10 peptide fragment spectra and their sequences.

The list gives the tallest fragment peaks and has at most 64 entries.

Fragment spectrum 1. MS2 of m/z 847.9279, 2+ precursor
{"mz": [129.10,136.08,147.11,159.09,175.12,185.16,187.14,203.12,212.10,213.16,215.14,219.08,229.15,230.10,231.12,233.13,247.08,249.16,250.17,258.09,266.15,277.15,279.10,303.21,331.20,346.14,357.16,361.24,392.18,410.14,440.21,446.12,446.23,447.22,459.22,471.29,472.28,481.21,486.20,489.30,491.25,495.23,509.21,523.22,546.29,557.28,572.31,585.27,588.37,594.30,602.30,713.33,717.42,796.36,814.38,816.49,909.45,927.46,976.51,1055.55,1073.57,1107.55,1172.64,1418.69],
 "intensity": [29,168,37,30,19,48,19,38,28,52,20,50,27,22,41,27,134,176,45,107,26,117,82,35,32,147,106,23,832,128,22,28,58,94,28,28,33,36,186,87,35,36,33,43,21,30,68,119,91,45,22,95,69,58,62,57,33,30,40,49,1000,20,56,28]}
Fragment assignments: 147.11: y_1 +K, 361.24: y_3 +TL, 489.30: y_4 +Q, 588.37: y_5 +V, 717.42: y_6 +E, 816.49: y_7 +V, 976.51: y_8 +C(cam), 1073.57: y_9 +P, 1172.64: y_10 +V, 1418.69: y_12 +DM, 277.15: b_2 +LY, 392.18: b_3 +D, 523.22: b_4 +M, 129.10: y_1-H2O, 471.29: y_4-H2O, 472.28: y_4-NH3, 1055.55: y_9-H2O, 249.16: a_2, 495.23: a_4, 187.14: int(TL-CO), 203.12: int(MV-CO), 215.14: int(TL), 219.08: int(DM-CO), 230.10: int(PC(cam)-CO), 231.12: int(MV), 247.08: int(DM), 258.09: int(PC(cam)), 279.10: int(YD), 346.14: int(DMV), 357.16: int(VPC(cam)), 410.14: int(YDM), 486.20: int(PC(cam)VE), 509.21: int(YDMV), 585.27: int(PC(cam)VEV), 713.33: int(PC(cam)VEVQ), 136.08: imm(Y)
Candidate: LYDMVPC(cam)VEVQTLK (0.99)

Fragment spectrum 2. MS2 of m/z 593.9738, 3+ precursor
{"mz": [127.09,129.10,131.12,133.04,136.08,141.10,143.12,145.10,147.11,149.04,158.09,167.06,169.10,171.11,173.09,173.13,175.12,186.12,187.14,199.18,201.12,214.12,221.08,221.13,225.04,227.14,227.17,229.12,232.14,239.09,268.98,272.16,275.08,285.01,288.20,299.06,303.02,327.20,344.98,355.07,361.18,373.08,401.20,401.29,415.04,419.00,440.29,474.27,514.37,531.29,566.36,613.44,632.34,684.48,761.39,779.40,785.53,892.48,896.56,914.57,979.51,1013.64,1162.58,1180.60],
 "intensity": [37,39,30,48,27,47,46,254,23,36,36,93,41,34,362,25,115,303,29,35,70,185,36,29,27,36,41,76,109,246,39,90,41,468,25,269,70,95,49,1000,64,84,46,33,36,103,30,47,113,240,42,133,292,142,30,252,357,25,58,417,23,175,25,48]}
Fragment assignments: 175.12: y_1 +R, 232.14: y_2 +G, 361.18: y_3 +E, 474.27: y_4 +L, 531.29: y_5 +G, 632.34: y_6 +T, 779.40: y_7 +F, 892.48: y_8 +L, 979.51: y_9 +S, 1180.60: y_12 +GGS, 214.12: b_2 +NV, 327.20: b_3 +I, 440.29: b_4 +L, 158.09: y_1-NH3, 761.39: y_7-H2O, 1162.58: y_12-H2O, 186.12: a_2, 272.16: int(TGL), 275.08: int(C(cam)GG), 401.20: int(TGLE), 133.04: imm(C(cam))
Candidate: NVILC(cam)GGSSLFTGLEGR (0.99)

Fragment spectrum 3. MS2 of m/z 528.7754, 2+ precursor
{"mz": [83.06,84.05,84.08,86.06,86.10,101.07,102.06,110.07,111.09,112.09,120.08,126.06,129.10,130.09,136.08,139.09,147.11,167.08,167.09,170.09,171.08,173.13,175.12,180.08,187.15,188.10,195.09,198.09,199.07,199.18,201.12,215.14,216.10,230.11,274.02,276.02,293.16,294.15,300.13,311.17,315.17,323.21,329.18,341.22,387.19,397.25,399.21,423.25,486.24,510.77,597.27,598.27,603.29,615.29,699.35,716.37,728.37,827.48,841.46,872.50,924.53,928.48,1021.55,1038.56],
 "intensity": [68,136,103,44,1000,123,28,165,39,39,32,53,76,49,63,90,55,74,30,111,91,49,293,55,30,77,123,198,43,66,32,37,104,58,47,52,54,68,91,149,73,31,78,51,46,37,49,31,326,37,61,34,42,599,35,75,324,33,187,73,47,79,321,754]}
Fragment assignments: 175.12: y_1 +R, 399.21: y_3 +SH, 486.24: y_4 +S, 615.29: y_5 +E, 728.37: y_6 +I, 841.46: y_7 +L, 928.48: y_8 +S, 216.10: b_2 +QS, 329.18: b_3 +L, 597.27: y_5-H2O, 598.27: y_5-NH3, 198.09: b_2-H2O, 199.07: b_2-NH3, 311.17: b_3-H2O, 101.07: a_1, 188.10: a_2, 173.13: int(SL-CO), 201.12: int(SL), 84.05: imm(E-H2O), 86.10: imm(L/I), 102.06: imm(E), 110.07: imm(H), 112.09: imm(R-NH3)
Candidate: QSLIESSHR (0.99)

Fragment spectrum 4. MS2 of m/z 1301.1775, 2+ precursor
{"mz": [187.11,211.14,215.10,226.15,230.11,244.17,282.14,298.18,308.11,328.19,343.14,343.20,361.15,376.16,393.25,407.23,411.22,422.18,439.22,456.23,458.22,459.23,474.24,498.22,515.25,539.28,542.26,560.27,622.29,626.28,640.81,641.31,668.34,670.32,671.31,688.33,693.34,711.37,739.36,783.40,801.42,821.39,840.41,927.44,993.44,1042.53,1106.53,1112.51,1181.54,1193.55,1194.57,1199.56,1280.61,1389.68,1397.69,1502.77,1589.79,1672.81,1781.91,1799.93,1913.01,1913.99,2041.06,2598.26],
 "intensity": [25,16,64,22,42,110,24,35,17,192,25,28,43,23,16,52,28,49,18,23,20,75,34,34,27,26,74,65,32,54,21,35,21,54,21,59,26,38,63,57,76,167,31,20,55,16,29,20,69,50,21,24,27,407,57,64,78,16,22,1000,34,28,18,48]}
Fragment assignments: 422.18: y_3 +SC(cam)R, 622.29: y_5 +SI, 693.34: y_6 +A, 821.39: y_7 +Q, 993.44: y_9 +GD, 1106.53: y_10 +L
Candidate: GVLM(ox)TQSPLSLPVRLGDQASISC(cam)R (0.90)

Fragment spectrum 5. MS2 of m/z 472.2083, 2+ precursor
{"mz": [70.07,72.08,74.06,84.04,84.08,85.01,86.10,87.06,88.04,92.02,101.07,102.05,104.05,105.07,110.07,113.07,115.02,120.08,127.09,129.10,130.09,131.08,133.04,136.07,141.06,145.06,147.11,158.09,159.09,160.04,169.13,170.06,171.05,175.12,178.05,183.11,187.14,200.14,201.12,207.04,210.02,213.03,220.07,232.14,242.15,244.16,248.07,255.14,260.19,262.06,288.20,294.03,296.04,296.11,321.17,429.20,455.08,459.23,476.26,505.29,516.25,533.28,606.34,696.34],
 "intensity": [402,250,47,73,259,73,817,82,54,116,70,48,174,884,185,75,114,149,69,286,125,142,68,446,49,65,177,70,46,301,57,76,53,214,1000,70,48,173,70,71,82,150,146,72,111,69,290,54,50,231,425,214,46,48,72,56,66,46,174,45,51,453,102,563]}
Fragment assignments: 175.12: y_1 +R, 232.14: y_2 +G, 476.26: y_4 +PF, 533.28: y_5 +G, 696.34: y_6 +Y, 248.07: b_2 +SC(cam), 158.09: y_1-NH3, 459.23: y_4-NH3, 516.25: y_5-NH3, 220.07: a_2, 70.07: imm(P), 120.08: imm(F), 133.04: imm(C(cam)), 136.07: imm(Y)
Candidate: SC(cam)YGPFGR (0.98)

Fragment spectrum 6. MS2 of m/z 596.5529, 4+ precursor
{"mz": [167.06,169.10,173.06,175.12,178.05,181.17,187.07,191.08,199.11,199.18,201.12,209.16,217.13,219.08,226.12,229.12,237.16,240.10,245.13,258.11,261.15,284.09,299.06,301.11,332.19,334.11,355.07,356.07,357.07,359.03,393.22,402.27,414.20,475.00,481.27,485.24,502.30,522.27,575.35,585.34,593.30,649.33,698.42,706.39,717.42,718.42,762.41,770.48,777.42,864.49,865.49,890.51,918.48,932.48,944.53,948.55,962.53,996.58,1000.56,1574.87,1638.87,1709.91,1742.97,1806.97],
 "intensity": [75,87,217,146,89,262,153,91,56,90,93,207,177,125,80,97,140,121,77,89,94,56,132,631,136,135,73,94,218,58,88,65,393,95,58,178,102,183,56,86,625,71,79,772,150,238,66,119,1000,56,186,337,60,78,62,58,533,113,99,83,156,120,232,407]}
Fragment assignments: 261.15: y_3 +GGK, 332.19: y_4 +A, 502.30: y_6 +GL, 649.33: y_7 +M(ox), 762.41: y_8 +L, 1638.87: y_16, 1709.91: y_17 +A, 1806.97: y_18 +P, 187.07: b_2 +GE, 334.11: b_3 +M(ox), 585.34: y_7-CH4SO, 698.42: y_8-CH4SO, 1574.87: y_16-CH4SO, 1742.97: y_18-CH4SO
Candidate: GEM(ox)AATPAGFAHLTHLLM(ox)GLAGGK (0.90)

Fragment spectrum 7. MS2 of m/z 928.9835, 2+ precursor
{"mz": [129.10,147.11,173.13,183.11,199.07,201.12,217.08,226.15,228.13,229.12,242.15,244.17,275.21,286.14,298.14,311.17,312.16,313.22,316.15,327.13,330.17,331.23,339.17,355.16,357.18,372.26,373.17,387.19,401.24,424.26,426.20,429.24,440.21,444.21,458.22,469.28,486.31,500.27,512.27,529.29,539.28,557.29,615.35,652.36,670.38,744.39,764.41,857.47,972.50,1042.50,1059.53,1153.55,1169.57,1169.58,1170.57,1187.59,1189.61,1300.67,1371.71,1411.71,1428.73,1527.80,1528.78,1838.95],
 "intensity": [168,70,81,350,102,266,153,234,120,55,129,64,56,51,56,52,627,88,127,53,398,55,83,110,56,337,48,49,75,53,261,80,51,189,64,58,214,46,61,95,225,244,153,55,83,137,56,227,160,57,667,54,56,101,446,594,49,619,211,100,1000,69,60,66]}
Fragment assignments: 147.11: y_1 +K, 275.21: y_2 +K, 372.26: y_3 +P, 615.35: y_5 +EN, 744.39: y_6 +E, 857.47: y_7 +L, 972.50: y_8 +D, 1059.53: y_9 +S, 1187.59: y_10 +Q, 1300.67: y_11 +I, 1371.71: y_12 +A, 1428.73: y_13 +G, 1527.80: y_14 +V, 764.41: y_14++, 201.12: b_2 +LS, 330.17: b_3 +E, 429.24: b_4 +V, 557.29: b_6 +GA, 670.38: b_7 +I, 129.10: y_1-H2O, 469.28: y_4-NH3, 1042.50: y_9-NH3, 1169.58: y_10-H2O, 1170.57: y_10-NH3, 1411.71: y_13-NH3, 183.11: b_2-H2O, 312.16: b_3-H2O, 539.28: b_6-H2O, 652.36: b_7-H2O, 173.13: a_2, 529.29: a_6, 199.07: int(SE-H2O), 217.08: int(SE), 226.15: int(PK), 228.13: int(VGA), 229.12: int(EV), 242.15: int(IQ), 286.14: int(EVG), 298.14: int(SEV-H2O), 316.15: int(SEV), 357.18: int(EVGA), 373.17: int(SEVG), 444.21: int(IQSD)
Candidate: LSEVGAIQSDLEENPKK (0.99)

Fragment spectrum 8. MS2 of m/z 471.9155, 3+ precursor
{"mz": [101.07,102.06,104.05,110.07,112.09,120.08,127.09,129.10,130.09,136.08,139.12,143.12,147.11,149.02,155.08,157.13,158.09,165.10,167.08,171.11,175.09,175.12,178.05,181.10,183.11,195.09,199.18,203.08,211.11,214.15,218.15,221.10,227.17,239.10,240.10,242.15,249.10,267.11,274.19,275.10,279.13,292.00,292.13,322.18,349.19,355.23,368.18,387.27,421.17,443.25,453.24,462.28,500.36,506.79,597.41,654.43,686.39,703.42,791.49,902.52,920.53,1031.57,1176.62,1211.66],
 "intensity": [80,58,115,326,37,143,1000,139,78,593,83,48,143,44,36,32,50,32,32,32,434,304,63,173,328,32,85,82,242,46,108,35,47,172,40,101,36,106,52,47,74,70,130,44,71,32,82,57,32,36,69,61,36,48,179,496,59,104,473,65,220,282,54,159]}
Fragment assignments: 175.12: y_1 +R, 274.19: y_2 +V, 387.27: y_3 +L, 500.36: y_4 +L, 597.41: y_5 +P, 654.43: y_6 +G, 791.49: y_7 +H, 920.53: y_8 +E, 1211.66: y_10 +YQ, 203.08: b_2 +AM, 158.09: y_1-NH3, 902.52: y_8-H2O, 1031.57: y_9-NH3, 175.09: a_2, 127.09: int(GP-CO), 155.08: int(GP), 195.09: int(HG), 199.18: int(LL-CO), 227.17: int(LL), 292.13: int(YQ), 421.17: int(YQE), 101.07: imm(Q), 102.06: imm(E), 104.05: imm(M), 110.07: imm(H), 112.09: imm(R-NH3), 136.08: imm(Y)
Candidate: AMYQEHGPLLVR (0.99)

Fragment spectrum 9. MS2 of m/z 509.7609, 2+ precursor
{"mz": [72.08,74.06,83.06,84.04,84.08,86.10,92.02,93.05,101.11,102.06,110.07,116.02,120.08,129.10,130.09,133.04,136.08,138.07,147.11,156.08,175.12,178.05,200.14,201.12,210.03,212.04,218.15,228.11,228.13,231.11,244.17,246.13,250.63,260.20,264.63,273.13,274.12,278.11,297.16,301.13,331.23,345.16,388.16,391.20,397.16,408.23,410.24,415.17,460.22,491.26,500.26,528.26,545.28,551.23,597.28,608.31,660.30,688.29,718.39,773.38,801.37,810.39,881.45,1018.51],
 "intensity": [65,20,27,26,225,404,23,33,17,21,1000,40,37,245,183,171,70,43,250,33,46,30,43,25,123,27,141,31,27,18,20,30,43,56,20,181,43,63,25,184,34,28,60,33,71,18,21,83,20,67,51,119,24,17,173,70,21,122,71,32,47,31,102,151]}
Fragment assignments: 147.11: y_1 +K, 218.15: y_2 +A, 331.23: y_3 +L, 718.39: y_6 +NIC(cam), 881.45: y_7 +Y, 301.13: b_2 +HY, 415.17: b_3 +N, 528.26: b_4 +I, 264.63: b_4++, 688.29: b_5 +C(cam), 801.37: b_6 +L, 129.10: y_1-H2O, 130.09: y_1-NH3, 200.14: y_2-H2O, 201.12: y_2-NH3, 397.16: b_3-H2O, 273.13: a_2, 500.26: a_4, 660.30: a_5, 1018.51: precursor, 228.13: int(NI), 246.13: int(IC(cam)-CO), 274.12: int(IC(cam)), 278.11: int(YN), 345.16: int(C(cam)LA), 388.16: int(NIC(cam)), 391.20: int(YNI), 551.23: int(YNIC(cam)), 84.08: imm(K-NH3), 86.10: imm(L/I), 101.11: imm(K), 110.07: imm(H), 133.04: imm(C(cam)), 136.08: imm(Y)
Candidate: HYNIC(cam)LAK (0.99)

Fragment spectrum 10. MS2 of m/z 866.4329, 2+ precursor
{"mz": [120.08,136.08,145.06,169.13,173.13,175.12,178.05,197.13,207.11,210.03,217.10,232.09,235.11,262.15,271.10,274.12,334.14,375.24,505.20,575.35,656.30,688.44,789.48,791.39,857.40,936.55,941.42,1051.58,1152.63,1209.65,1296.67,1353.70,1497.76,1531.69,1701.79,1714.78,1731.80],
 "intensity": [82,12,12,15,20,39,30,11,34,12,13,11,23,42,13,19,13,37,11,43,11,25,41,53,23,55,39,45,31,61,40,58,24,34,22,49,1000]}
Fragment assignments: 175.12: y_1 +R, 262.15: y_2 +S, 375.24: y_3 +I, 1209.65: y_10, 1296.67: y_11 +S, 1353.70: y_12 +G, 1497.76: y_14 +GS, 235.11: b_2 +FS, 217.10: b_2-H2O, 274.12: b_3-H2O, 505.20: b_6-H2O, 207.11: a_2, 232.09: int(SGS), 120.08: imm(F)
Candidate: FSGSGSETDFTLKISR (0.90)

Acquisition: Source organism: Mus musculus. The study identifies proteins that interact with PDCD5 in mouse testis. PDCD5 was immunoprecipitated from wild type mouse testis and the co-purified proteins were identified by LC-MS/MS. Protein cleavage by trypsin. Instrument for these spectra: Q Exactive Plus. Processing: isotope clusters collapsed and converted to charge 1; other peaks left as measured.